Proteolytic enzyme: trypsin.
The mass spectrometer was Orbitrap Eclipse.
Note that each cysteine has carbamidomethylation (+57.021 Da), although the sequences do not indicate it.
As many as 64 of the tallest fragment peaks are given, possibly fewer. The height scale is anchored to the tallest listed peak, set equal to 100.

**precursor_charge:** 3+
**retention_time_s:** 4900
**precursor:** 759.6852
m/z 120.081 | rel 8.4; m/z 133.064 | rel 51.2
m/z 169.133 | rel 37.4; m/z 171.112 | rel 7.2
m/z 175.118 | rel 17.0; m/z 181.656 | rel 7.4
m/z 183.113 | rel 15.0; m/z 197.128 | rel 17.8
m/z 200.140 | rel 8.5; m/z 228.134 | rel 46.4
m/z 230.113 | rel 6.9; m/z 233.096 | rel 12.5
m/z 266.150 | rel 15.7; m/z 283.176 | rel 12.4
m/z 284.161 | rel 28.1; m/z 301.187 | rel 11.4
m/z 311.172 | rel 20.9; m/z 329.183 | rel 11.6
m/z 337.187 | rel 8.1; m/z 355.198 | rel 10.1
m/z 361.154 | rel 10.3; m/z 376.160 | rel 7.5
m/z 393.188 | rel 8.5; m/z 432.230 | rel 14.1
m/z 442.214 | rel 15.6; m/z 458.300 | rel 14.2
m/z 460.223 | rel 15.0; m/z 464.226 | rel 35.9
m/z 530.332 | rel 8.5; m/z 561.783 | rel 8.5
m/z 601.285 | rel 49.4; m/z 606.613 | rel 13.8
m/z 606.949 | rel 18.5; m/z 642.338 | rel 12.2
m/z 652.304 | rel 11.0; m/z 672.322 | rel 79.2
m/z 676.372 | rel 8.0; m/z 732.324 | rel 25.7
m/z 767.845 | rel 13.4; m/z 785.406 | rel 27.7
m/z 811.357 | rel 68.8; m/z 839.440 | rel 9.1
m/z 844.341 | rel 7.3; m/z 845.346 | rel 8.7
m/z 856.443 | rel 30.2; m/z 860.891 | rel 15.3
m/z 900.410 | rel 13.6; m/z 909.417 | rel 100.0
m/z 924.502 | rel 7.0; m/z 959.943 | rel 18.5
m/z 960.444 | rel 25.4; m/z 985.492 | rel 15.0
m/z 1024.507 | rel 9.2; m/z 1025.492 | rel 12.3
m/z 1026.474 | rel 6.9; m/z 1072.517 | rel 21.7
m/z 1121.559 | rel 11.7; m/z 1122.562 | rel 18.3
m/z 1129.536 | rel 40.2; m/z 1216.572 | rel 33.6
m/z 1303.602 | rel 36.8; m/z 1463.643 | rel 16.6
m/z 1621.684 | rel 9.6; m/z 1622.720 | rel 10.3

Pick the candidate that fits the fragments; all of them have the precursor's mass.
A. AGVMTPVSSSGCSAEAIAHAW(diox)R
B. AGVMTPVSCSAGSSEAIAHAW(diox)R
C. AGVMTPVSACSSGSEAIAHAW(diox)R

C, sequence AGVMTPVSACSSGSEAIAHAW(diox)R.

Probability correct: 90%
Matched peaks:
  169.13 int(PV-CO)
  175.12 y(1)
  197.13 int(PV)
  200.14 a(3)
  228.13 b(3)
  233.10 int(MT)
  266.15 int(PVS-H2O)
  284.16 int(PVS)
  355.20 int(PVSA)
  376.16 y(2)-NH3
  393.19 y(2)
  432.23 a(5)
  442.21 b(5)-H2O
  460.22 b(5)
  464.23 y(3)
  601.29 y(4)
  652.30 y(12)++
  672.32 y(5)
  732.32 y(13)++
  767.85 y(14)++
  785.41 y(6)
  811.36 y(15)++
  856.44 y(7)
  860.89 y(16)++
  900.41 y(17)-H2O++
  909.42 y(17)++
  959.94 y(18)++
  960.44 y(18)++ isotope
  985.49 y(8)
  1072.52 y(9)
  1129.54 y(10)
  1216.57 y(11)
  1303.60 y(12)
  1463.64 y(13)